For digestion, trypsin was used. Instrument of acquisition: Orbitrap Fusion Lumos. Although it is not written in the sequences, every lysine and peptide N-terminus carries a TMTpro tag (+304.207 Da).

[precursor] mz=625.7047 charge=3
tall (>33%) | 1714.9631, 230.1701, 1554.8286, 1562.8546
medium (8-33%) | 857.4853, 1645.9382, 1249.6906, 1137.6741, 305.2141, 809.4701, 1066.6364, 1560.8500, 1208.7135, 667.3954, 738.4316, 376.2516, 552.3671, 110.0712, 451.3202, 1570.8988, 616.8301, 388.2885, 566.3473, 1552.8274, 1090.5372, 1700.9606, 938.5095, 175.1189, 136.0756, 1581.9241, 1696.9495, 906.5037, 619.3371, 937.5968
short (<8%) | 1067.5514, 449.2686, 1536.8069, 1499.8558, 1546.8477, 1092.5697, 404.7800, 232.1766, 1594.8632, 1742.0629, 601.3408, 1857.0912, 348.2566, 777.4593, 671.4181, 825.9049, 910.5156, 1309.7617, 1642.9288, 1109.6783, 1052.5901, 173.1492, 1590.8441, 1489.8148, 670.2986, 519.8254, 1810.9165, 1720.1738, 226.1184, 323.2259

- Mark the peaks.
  {"cleaved tag": 305.2141, "a1": 348.2566, "b1": 376.2516, "b2 2+": 404.7800, "y2": 566.3473, "y3": 667.3954, "y4": 738.4316, "y5": 809.4701, "b3": 937.5968, "y6": 938.5095, "b4": 1066.6364, "y7": 1067.5514, "a5": 1109.6783, "b5": 1137.6741, "b6": 1208.7135, "b7": 1309.7617, "y8": 1499.8558, "b8": 1742.0629}

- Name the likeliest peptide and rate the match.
  AKEEAATKD (0.99)

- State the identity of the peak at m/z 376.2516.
  m/z 376.2516 is labelled b1, which refers to the first residue (A), charge 1+.

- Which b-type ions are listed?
  b1, b2, b3, b4, b5, b6, b7 and b8.

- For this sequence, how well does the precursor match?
  The m/z should be 625.7050 in theory, so the error is -0.4 ppm.

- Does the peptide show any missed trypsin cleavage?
  Missed cleavage count: 2; located after K2 and K8.